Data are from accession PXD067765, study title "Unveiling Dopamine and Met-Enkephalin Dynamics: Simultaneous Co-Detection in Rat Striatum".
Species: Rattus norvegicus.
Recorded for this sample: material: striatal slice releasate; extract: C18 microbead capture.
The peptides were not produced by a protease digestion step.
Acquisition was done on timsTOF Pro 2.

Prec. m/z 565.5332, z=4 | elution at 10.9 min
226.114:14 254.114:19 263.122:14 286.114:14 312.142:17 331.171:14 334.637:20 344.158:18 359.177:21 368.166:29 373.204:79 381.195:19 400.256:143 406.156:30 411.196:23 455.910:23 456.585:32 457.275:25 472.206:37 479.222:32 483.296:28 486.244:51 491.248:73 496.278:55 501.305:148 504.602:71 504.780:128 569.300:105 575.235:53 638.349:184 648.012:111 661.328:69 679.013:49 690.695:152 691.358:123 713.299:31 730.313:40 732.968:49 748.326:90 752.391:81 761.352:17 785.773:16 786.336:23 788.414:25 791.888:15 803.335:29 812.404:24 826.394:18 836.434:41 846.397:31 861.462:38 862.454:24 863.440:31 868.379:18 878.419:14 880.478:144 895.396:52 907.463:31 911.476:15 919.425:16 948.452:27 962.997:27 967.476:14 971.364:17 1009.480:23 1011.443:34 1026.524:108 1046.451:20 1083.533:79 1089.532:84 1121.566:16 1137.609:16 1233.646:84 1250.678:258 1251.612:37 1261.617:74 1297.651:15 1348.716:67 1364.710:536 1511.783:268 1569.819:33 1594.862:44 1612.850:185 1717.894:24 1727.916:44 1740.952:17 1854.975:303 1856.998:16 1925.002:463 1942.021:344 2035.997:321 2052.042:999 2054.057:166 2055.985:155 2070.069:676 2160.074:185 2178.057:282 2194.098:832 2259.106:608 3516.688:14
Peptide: [Acetyl]-M[Oxidation]QSNKTFNLEKQNHTPRK
Confidence in the match: very strong
Other contenders: none in contention
Calculated monoisotopic mass: 2258.1226 Da
Mass error: -8.4 ppm
Bond coverage: 15 of 17
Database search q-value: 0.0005
Protein match: Non-POU domain-containing octamer-binding protein (Nono, Q5FVM4)
Position in protein: 1-18
Taxon: Rattus norvegicus
Measured neutral mass: 2258.104 Da
Order taken from the database: P16-K18
What each peak is: b2-CH4SO (254.11) | y3 (400.26) | y4-H2O (483.30) | y8-NH3 2+ (496.28) | y4 (501.31) | y12 3+ (504.60) | y8 2+ (504.78) | y9 2+ (569.30) | y5 (638.35) | y16 3+ (648.01) | y17 3+ (690.70) | b6-H2O (730.31) | b6 (748.33) | y6 (752.39) | y7-H2O (862.45) | y7-NH3 (863.44) | y7 (880.48) | b7 (895.40) | y16-NH3 2+ (963.00) | b8 (1009.48) | y17-H2O 2+ (1026.52) | y9 (1137.61) | y10-NH3 (1233.65) | y10 (1250.68) | b10 (1251.61) | y11 (1364.71) | y12 (1511.78) | y13-H2O (1594.86) | y13 (1612.85) | y14 (1740.95) | y15 (1854.98) | y16-NH3 (1925.00) | y16 (1942.02) | y17-H2O (2052.04) | y17 (2070.07) | parent (2259.11)